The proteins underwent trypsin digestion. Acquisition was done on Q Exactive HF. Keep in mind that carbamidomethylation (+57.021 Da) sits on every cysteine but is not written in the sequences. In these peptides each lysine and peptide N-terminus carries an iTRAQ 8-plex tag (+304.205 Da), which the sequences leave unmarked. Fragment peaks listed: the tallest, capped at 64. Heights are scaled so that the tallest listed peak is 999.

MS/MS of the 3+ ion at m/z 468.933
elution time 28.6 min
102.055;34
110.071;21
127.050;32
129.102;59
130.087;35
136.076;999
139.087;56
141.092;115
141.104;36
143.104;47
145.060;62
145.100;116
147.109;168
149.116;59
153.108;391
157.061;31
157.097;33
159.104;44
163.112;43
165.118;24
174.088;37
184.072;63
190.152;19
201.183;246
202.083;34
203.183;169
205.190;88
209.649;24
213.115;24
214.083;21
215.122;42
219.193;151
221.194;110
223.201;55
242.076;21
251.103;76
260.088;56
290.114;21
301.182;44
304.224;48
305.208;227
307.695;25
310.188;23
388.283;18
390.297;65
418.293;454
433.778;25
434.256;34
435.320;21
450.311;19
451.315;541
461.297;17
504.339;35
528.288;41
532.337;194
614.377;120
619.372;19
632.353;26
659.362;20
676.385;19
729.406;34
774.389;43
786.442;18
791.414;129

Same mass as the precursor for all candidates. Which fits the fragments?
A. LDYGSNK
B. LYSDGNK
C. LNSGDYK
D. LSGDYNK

C; LNSGDYK. Matched fragment ions of the b and y series: 2 for A, 2 for B, 9 for C and 2 for D.

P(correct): 99%
Assigned peaks: {"451.315": "y1+", "614.377": "y2+", "307.695": "y2++", "729.406": "y3+", "418.293": "b1+", "532.337": "b2+", "619.372": "b3+", "676.385": "b4+", "791.414": "b5+", "659.362": "b4-NH3+", "774.389": "b5-NH3+", "390.297": "a1+", "504.339": "a2+", "127.050": "int(SG-H2O)", "145.060": "int(SG)", "174.088": "int(NS-CO)", "184.072": "int(NS-H2O)", "202.083": "int(NS)", "242.076": "int(SGD-H2O)", "260.088": "int(SGD)", "136.076": "immonium Y", "305.208": "intact tag"}